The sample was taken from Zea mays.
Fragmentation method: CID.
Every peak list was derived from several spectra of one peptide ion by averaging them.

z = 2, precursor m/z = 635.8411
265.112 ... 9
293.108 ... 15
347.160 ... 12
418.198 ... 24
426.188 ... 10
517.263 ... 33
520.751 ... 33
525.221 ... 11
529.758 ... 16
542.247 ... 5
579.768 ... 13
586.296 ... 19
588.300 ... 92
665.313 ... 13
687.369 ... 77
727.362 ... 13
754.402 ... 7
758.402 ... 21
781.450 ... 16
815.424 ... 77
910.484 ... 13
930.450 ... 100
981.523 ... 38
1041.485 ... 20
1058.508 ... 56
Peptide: VLQDGAVAVAGDR (prob. 99%)
Theoretical neutral mass: 1269.6677 Da; Bonds covered: 11 of 12; Residues the ladder does not order: D12-R13
Matched peaks:
mz,ion
347.160,y3
418.198,y4
517.263,y5
588.300,y6
687.369,y7
758.402,y8
815.424,y9
930.450,y10
1058.508,y11
529.758,y11(2+)
586.296,y12(2+)
754.402,b8
981.523,b11
1041.485,y11-NH3
520.751,y11-H2O(2+)